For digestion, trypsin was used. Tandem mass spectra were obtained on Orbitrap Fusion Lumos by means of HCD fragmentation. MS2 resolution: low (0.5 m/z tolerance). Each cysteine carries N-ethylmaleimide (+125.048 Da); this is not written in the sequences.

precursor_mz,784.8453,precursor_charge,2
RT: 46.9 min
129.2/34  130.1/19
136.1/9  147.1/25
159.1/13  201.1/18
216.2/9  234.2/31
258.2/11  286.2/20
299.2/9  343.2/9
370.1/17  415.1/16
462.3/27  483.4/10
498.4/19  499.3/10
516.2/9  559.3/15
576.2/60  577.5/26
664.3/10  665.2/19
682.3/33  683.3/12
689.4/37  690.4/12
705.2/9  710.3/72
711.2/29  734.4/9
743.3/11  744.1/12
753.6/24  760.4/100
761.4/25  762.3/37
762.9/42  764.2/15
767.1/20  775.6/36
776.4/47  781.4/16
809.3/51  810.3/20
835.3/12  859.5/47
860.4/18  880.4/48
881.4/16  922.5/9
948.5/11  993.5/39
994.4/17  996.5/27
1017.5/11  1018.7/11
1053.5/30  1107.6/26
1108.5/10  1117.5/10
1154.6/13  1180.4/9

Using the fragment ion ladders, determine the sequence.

Charge 2+ and m/z 784.8453 put the neutral mass of the precursor at 1567.676 Da.

Starting from water plus a proton (19.018), the y series reads from the C-terminus:
y1 147.1: +128.1 = K/Q
y2 234.2: +87.1 = S
y3 462.3: +228.1 = C(+125.05)
y4 576.2: +113.9 = N
y5 689.4: +113.2 = L/I
y6 760.4: +71.0 = A
y7 859.5: +99.1 = V
y8 996.5: +137.0 = H
y9 1053.5: +57.0 = G
y10 1154.6: +101.1 = T
Subtracting the last y ion from MH+: 414.1 = a gap that could be C(+125.05) + W

b ladder from the N-terminus, baseline proton = 1.007:
b2 286.2: +285.2 = a gap that could be C(+125.05) + G, or E + R, or V + W
b3 415.1: +128.9 = E
b4 516.2: +101.1 = T
b6 710.3: +194.1 = a gap that could be G + H, or P + P
b7 809.3: +99.0 = V
b8 880.4: +71.1 = A
b9 993.5: +113.1 = L/I
b10 1107.6: +114.1 = N
Remainder from the last b ion to MH+ minus water: 443.1 = a gap (residues unknown)

Reading, N- to C-terminus: <285.2>ETGHVALNCS(K/Q) (unresolved stretches are given as masses). Leu and Ile weigh the same, so both are written L.

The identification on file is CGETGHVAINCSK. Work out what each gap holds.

- C[+125.0477]G: calculated 285.078, observed 285.2
Calculated mass 1567.676 Da; observed 1567.676 Da.

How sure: 99%
Fragment assignments: 147.1 -> y1 | 234.2 -> y2 | 462.3 -> y3 | 576.2 -> y4 | 689.4 -> y5 | 760.4 -> y6 | 859.5 -> y7 | 996.5 -> y8 | 1053.5 -> y9 | 1154.6 -> y10 | 286.2 -> b2 | 415.1 -> b3 | 516.2 -> b4 | 710.3 -> b6 | 809.3 -> b7 | 880.4 -> b8 | 993.5 -> b9 | 1107.6 -> b10 | 129.2 -> y1-H2O | 216.2 -> y2-H2O | 559.3 -> y4-NH3 | 201.1 -> a1 | 258.2 -> a2 | 781.4 -> a7 | 775.6 -> prec-H2O^2 | 690.4 -> y5 M+1 | 711.2 -> b6 M+1 | 761.4 -> y6 M+1 | 810.3 -> b7 M+1 | 860.4 -> y7 M+1 | 881.4 -> b8 M+1 | 994.4 -> b9 M+1 | 1108.5 -> b10 M+1